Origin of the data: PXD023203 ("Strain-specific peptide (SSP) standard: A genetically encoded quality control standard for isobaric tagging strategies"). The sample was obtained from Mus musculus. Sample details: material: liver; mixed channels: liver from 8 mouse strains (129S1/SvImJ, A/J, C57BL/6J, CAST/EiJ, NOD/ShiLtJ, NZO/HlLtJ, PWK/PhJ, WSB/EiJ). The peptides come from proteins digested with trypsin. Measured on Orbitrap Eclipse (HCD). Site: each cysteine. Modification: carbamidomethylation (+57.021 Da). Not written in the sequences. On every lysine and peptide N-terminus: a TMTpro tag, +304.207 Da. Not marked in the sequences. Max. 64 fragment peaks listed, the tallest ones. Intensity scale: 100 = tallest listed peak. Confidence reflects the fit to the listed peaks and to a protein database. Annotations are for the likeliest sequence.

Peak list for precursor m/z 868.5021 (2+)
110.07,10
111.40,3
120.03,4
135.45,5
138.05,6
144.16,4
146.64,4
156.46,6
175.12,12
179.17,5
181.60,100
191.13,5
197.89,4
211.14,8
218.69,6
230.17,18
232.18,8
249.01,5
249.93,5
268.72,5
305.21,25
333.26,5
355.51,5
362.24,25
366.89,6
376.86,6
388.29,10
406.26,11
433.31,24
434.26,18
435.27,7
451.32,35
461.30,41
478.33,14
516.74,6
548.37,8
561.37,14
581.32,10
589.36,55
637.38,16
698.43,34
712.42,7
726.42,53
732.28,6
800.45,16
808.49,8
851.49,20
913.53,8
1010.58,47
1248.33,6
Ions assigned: y1 +K 451.32, y3 +GE 637.38, y4 +Y 800.45, y5 +L 913.53, y6 +P 1010.58, b1 +G 362.24, b2 +V 461.30, b3 +Q 589.36, b4 +H 726.42, a2 433.31, a3 561.37, a4 698.43, int. PL 211.14, H immonium 110.07, intact tag 305.21
Proposed sequence: GVQHPLYGEK, probability 99%
Formula: C67[13C]14H128N16[15N]4O21; Error: -1.0 ppm; Share of listed intensity explained: 53%; Cleavages seen: 8 of 9; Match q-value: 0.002; Protein match: Solute carrier organic anion transporter family member 1A1 (Slco1a1, Q9QXZ6); Location: 424-433; Taxon: Mus musculus; Observed mass: 1734.990 Da; Order not shown by the fragments: G8-E9